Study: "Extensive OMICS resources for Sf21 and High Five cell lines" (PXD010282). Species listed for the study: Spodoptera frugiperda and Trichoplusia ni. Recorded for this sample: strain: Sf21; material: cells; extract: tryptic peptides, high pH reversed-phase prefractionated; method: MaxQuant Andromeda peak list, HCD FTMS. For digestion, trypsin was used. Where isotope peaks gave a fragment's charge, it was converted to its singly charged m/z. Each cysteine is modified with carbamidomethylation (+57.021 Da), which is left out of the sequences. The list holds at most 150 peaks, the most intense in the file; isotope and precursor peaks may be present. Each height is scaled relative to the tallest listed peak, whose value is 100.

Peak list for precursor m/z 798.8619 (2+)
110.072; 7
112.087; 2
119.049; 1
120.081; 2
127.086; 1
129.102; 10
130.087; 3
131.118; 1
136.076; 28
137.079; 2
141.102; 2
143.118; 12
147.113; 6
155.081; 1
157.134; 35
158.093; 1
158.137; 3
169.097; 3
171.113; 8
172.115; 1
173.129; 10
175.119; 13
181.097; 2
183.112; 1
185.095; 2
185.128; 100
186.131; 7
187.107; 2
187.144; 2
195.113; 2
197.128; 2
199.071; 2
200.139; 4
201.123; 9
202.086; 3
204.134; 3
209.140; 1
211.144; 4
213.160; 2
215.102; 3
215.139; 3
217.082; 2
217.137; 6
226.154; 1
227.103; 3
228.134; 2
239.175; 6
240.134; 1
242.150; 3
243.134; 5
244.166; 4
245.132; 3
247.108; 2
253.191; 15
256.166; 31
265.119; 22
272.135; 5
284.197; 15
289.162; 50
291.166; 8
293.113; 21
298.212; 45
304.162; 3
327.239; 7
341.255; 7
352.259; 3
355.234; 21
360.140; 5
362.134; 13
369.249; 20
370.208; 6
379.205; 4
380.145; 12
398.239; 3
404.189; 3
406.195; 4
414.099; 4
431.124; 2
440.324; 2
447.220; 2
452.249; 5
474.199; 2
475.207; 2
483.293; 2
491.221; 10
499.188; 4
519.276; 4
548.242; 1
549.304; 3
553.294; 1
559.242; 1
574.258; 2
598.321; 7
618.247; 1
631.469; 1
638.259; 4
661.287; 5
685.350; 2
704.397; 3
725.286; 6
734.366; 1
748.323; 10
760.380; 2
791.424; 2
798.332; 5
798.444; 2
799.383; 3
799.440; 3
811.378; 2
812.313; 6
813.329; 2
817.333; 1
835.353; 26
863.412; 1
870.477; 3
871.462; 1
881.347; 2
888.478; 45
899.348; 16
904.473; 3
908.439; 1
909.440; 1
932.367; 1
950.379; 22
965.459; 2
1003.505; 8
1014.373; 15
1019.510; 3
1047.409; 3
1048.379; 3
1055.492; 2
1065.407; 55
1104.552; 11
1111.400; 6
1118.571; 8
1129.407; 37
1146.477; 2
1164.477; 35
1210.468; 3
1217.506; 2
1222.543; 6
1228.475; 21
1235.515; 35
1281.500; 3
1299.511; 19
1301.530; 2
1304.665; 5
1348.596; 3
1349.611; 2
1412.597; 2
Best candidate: IAIAVDDSSSM(+15.99)SDNR, probability 0.99
Modified residues: oxidation on M11 | Formula: C62H105N19O28S | Precursor error: -0.3 ppm | Matched intensity: 59% | Bonds covered: 13 of 14 | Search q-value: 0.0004 | Measured neutral mass: 1595.709 Da
Ions assigned: 185.13 (b2), 1065.41 (y10-CH4SO), 289.16 (y2), 298.21 (b3), 1129.41 (y10), 1235.52 (y12-CH4SO), 157.13 (a2), 1164.48 (y11-CH4SO), 256.17 (int(AIA)), 835.35 (y8-CH4SO), 950.38 (y9-CH4SO), 1228.48 (y11), 355.23 (int(AIAV)), 369.25 (b4), 1299.51 (y12), 899.35 (y8), 284.20 (int(IAV)), 1014.37 (y9), 175.12 (y1), 748.32 (y7-CH4SO), 491.22 (y4), 341.26 (a4), 186.13 (b2 isotope), 812.31 (y7), 725.29 (y6), 1111.40 (y10-H2O), 272.14 (y2-NH3), 661.29 (y6-CH4SO), 638.26 (y5), 1348.60 (y13-CH4SO), 404.19 (y3), 1281.50 (y12-H2O), 1210.47 (y11-H2O), 158.14 (a2 isotope), 574.26 (y5-CH4SO), 1349.61 (y13-CH4SO isotope), 1412.60 (y13), 474.20 (y4-NH3), 881.35 (y8-H2O), 112.09 (Imm-R-NH3), 158.09 (y1-NH3)